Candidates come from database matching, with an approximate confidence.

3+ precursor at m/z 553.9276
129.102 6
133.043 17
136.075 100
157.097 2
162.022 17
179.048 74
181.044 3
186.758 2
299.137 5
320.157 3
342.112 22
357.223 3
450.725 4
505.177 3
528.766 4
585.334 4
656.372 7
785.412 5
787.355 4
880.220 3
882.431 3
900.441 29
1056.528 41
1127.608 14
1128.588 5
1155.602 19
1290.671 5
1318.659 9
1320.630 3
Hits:
1. ISRVEAEDVGVYYC(cam), firm, 99%
PTMs: carbamidomethylation on C14; Theoretical neutral mass: 1658.7610 Da; Precursor mass error: -0.0 ppm; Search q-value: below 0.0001; Peptide ends: one end was not made by the enzyme; Order not shown by the fragments: I1-R3, V4-E5, V9-G10
Marked peaks:
int. VG-CO	129.10
imm C(cam)	133.04
imm Y	136.08
int. VG	157.10
y1	179.05
y2	342.11
b3	357.22
b8²⁺	450.73
y3	505.18
b10²⁺	528.77
b5	585.33
b6	656.37
b7	785.41
b8-H2O	882.43
b8	900.44
b10	1056.53
a11	1127.61
b11	1155.60
a12	1290.67
b12	1318.66

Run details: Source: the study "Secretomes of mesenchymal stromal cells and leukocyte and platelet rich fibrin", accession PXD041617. The biological material was derived from Homo sapiens. The protease used was trypsin. Spectra were acquired by HCD fragmentation; the instrument was LTQ Orbitrap Elite.